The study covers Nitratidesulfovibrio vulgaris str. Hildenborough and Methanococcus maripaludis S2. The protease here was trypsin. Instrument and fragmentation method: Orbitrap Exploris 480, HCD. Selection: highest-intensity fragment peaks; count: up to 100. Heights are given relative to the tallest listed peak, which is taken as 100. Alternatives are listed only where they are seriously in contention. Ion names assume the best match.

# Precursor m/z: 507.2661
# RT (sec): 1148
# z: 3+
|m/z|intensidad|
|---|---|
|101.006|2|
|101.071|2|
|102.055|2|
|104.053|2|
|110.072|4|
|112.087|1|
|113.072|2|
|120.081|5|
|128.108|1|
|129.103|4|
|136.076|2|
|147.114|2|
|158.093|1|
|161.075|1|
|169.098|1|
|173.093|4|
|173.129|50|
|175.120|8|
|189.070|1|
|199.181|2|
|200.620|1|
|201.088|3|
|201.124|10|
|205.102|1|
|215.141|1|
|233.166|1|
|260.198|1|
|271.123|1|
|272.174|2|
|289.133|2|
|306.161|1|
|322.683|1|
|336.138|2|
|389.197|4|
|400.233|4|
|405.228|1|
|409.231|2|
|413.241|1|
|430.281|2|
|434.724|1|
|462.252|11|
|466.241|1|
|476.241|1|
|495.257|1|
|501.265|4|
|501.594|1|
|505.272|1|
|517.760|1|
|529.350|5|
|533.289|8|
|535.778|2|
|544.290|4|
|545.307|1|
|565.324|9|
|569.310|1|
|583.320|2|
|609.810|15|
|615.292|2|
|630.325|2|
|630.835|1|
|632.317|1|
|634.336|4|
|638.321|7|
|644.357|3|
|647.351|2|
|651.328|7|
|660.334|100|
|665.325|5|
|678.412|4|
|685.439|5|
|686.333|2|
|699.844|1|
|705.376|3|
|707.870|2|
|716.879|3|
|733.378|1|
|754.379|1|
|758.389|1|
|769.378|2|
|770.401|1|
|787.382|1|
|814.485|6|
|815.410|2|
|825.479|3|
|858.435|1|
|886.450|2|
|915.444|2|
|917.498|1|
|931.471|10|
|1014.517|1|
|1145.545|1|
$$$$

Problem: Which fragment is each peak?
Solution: 102.055 imm. E | 104.053 imm. M | 112.087 imm. R-NH3 | 158.093 y1-NH3 | 173.093 internal AT | 173.129 a2 | 175.120 y1 | 201.088 internal EA | 201.124 b2 | 215.141 internal LT | 289.133 y2-NH3 | 306.161 y2 | 389.197 internal TMR | 405.228 y3 | 434.724 b8-H2O^2 | 462.252 y4 | 466.241 y9^2 | 501.265 prec-H2O^3 | 501.594 prec-NH3^3 | 533.289 y5 | 535.778 y10-NH3^2 | 544.290 y10^2 | 609.810 y11^2 | 634.336 y6 | 651.328 y12-H2O^2 | 660.334 y12^2 | 705.376 y7 | 707.870 y13-H2O^2 | 716.879 y13^2 | 815.410 b7 | 886.450 b8 | 931.471 y9

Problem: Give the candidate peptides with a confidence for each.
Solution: SLTMRPEATAGVMR
Probability correct: 99%
Next best: none close

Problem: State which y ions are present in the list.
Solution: y1, y2, y3, y4, y5, y6, y7, y9, y10, y11, y12 and y13.

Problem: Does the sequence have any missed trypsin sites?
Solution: Missed cleavages: none.

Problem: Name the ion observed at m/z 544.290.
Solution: What appears at m/z 544.290 is y10^2, namely the last 10 residues (RPEATAGVMR), charge 2+.

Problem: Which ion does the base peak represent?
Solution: m/z 660.334 = y12^2; the last 12 residues (TMRPEATAGVMR), charge 2+.